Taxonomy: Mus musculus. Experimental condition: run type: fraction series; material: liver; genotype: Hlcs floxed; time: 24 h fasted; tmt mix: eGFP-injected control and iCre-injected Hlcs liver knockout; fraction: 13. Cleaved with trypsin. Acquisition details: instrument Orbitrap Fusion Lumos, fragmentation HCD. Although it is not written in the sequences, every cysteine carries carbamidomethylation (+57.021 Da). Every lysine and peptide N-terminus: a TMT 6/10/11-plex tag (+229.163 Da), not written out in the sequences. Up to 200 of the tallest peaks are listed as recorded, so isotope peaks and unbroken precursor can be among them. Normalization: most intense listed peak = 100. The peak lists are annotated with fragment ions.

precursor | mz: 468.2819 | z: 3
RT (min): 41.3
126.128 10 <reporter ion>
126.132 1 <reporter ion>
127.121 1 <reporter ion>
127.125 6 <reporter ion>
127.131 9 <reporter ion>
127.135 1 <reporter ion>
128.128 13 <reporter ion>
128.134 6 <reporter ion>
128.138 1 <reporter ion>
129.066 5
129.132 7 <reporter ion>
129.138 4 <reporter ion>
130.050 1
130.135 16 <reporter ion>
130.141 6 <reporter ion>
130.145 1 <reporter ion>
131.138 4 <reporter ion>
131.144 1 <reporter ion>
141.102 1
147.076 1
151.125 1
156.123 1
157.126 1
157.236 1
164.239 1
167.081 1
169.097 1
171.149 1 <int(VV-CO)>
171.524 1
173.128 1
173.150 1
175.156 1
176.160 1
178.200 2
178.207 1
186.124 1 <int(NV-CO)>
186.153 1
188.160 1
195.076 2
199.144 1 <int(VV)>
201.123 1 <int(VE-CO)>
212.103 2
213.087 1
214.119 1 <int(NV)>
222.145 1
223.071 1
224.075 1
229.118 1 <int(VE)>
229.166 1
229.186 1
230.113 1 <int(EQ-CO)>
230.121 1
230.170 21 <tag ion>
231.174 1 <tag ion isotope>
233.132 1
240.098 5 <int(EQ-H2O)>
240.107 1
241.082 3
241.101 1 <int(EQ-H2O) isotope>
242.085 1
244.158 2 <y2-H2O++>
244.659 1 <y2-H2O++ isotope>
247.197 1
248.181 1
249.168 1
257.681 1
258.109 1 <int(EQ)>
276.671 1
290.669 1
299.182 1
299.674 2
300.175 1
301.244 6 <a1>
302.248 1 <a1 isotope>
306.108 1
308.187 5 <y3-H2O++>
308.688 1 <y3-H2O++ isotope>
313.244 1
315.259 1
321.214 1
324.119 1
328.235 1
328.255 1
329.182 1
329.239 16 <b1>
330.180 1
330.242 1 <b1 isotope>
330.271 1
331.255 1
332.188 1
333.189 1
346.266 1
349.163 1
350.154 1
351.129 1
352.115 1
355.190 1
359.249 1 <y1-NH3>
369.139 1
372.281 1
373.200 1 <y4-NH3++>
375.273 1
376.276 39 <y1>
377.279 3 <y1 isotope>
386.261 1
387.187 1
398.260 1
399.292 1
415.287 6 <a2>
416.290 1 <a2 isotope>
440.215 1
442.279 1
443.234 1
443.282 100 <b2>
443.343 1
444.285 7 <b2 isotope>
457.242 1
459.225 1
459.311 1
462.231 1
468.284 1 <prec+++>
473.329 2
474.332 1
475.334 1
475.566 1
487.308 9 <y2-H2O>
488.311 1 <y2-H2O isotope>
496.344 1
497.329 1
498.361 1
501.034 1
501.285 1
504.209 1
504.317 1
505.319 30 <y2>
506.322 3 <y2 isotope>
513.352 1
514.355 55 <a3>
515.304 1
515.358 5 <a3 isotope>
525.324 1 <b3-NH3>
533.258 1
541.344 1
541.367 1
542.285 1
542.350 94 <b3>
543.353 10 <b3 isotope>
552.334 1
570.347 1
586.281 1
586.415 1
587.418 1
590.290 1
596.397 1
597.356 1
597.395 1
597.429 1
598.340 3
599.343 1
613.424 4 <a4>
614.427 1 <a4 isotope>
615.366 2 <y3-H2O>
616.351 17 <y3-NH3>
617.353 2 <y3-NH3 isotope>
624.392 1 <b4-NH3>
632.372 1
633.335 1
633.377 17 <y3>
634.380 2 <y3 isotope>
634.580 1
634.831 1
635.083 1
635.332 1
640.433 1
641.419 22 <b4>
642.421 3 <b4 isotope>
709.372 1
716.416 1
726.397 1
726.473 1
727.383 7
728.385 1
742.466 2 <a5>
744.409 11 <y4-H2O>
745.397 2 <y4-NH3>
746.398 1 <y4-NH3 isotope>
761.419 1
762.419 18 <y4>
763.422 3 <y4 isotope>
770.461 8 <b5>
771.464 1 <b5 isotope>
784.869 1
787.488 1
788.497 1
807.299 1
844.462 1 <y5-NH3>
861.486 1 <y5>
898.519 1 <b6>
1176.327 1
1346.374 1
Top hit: VNVVEQEK (0.99)
Monoisotopic mass: 1401.8233 Da
Precursor error: +0.4 ppm
Explained intensity: 89%
Bond coverage: 7 of 7
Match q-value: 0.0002
Residues the ladder does not order: none